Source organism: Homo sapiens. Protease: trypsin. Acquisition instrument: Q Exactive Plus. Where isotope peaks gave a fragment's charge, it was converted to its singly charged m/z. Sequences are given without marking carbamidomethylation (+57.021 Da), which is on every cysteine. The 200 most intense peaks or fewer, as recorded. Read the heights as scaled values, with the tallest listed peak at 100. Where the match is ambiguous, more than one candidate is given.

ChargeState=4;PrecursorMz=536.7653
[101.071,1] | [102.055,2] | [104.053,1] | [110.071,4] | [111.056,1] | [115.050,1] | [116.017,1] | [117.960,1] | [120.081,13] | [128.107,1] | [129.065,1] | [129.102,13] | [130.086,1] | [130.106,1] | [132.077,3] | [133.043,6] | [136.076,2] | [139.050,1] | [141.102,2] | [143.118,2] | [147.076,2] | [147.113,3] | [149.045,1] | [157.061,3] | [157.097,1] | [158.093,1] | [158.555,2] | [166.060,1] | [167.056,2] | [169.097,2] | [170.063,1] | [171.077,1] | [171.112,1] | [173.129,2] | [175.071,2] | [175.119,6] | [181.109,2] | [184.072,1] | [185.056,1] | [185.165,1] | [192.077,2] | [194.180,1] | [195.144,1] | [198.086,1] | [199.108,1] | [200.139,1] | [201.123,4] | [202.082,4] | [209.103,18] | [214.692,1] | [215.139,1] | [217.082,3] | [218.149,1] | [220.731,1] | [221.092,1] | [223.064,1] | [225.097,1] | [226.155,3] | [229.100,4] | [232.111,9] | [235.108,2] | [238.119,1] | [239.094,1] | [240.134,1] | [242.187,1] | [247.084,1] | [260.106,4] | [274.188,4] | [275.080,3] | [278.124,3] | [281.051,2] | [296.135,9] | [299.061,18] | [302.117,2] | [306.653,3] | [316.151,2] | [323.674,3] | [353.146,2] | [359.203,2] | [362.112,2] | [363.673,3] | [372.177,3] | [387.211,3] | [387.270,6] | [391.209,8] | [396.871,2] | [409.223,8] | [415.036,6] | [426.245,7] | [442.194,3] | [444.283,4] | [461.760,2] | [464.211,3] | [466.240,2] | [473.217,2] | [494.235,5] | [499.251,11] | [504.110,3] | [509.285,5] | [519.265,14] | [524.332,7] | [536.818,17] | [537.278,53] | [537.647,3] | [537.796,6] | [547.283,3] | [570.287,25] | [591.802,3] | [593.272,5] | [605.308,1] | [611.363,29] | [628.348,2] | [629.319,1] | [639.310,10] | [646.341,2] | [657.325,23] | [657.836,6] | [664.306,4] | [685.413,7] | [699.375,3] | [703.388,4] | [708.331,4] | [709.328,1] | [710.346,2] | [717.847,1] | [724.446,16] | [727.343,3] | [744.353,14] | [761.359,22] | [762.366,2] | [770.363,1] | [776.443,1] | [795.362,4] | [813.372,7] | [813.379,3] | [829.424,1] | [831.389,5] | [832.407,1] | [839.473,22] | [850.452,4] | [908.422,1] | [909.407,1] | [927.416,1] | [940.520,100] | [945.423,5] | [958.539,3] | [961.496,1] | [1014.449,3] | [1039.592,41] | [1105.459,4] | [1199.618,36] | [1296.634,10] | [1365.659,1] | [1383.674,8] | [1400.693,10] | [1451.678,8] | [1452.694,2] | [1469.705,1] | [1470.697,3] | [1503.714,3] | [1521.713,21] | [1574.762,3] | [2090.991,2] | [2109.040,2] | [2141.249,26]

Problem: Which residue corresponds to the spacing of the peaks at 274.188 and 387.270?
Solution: gap=113.082; residue=leucine or isoleucine (L/I); residue mass=113.084

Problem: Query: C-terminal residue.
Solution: That is arginine (R).

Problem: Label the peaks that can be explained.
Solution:
y1: 175.12
y2: 274.19
y3: 387.27
y4: 524.33
y5: 611.36
y6: 724.45
y7: 839.47
y8: 940.52
y9: 1039.59
y10: 1199.62
y12: 1400.69
y14: 1574.76
b2: 226.16
b5: 499.25
b6: 570.29
b7: 657.33
b8: 744.35
b9: 831.39
b10: 945.42
b10++: 473.22
b11: 1105.46
y1-NH3: 158.09
y8-H2O++: 461.76
y10-NH3++: 591.80
y11-NH3: 1296.63
y12-NH3: 1383.67
y13-H2O: 1469.71
y13-NH3: 1470.70
b7-H2O: 639.31
b8-H2O++: 363.67
b9-H2O: 813.37
b10-H2O: 927.42
b10-H2O++: 464.21
internal GA-CO: 101.07
internal GA: 129.07
internal SS-CO: 147.08
internal SS-H2O: 157.06
internal PT-CO: 171.11
internal VT-CO: 173.13
internal SS: 175.07
internal SN-H2O: 184.07
internal PT: 199.11
internal VT: 201.12
internal SN: 202.08
internal TD: 217.08
internal SH: 225.10
internal CV-CO: 232.11
internal NC-CO: 247.08
internal CV: 260.11
internal NC: 275.08
internal VTD: 316.15
internal SNC: 362.11
internal PTDGA: 442.19
imm H: 110.07
imm C(cam): 133.04

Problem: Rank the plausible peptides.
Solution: KPTDGASSSNCVTDISHLVR
Probability: 0.99